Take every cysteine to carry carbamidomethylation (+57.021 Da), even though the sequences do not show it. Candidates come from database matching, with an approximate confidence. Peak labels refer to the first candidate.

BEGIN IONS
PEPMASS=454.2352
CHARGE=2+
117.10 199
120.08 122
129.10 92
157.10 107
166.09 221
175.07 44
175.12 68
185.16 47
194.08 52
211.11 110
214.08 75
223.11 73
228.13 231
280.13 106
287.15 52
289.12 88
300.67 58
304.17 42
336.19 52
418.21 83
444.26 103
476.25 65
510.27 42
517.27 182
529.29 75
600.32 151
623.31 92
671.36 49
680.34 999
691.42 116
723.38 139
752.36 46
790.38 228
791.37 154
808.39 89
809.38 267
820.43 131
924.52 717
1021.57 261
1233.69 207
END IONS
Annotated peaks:
- y1 +R, 175.12
- y3 +NE, 418.21
- y4 +V, 517.27
- y5 +Y, 680.34
- y6 +Q, 808.39
- b2 +VQ, 228.13
- y6-H2O, 790.38
- y6-NH3, 791.37
- b2-NH3, 211.11
Assignment: VQYVNER (0.99)
Mods: none
Chemical formula: C39H62N12O13
Monoisotopic mass: 906.4559 Da
Mass error: -0.1 ppm
Intensity explained: 36%
Bond coverage: 5 of 6
Protein: Heterogeneous nuclear ribonucleoproteins C1/C2 (HNRNPC, P07910)
Location: 55-61
Observed mass: 906.456 Da

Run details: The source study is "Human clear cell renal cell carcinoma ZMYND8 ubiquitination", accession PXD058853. Taxonomy: Homo sapiens. Recorded for this sample: strain: HEK293T; material: cell lysate immunoprecipitate; genotype: overexpression of tagged ZMYND8, ubiquitin and SPOP. Digestion of the proteins employed trypsin. Acquisition was done on LTQ Orbitrap Elite. These are deconvoluted peaks, so an ion of higher charge, the precursor included, can appear at its 1+ m/z.